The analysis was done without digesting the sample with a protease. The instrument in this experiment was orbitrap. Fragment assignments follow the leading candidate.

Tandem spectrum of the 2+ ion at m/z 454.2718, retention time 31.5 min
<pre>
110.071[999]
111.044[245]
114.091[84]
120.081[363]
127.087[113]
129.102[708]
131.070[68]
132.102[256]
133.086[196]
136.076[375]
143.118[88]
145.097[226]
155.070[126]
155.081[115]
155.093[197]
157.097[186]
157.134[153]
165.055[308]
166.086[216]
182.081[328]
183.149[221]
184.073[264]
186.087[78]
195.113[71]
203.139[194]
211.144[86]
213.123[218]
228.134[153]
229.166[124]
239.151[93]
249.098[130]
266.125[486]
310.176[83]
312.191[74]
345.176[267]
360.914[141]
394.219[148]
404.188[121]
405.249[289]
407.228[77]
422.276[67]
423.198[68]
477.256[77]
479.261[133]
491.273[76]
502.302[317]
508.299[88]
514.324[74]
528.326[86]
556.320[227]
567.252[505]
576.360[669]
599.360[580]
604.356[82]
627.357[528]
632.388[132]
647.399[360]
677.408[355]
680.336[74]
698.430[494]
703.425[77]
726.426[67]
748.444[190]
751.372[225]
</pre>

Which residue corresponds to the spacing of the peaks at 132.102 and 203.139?
The difference is 71.037, which corresponds to alanine (A), residue mass 71.037.

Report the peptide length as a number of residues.
Residues: 8.

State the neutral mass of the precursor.
906.529 Da [(m/z − 1.00728) × 2].

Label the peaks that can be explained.
132.102 = y1; 203.139 = y2; 514.324 = y5; 266.125 = b2; 394.219 = b3; 491.273 = b4; 604.356 = b5; 114.091 = y1-H2O; 249.098 = b2-NH3; 576.360 = a5; 110.071 = imm. H

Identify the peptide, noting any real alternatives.
HQKPITAL
Certainty: 0.98

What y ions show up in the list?
y1, y2 and y5.

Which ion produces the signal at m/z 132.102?
m/z 132.102 is identified as y1, representing the last residue (L), charge 1+.

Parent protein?
Sterol regulatory element-binding protein cleavage-activating protein (SCAP, Q12770), residues 1078 to 1085.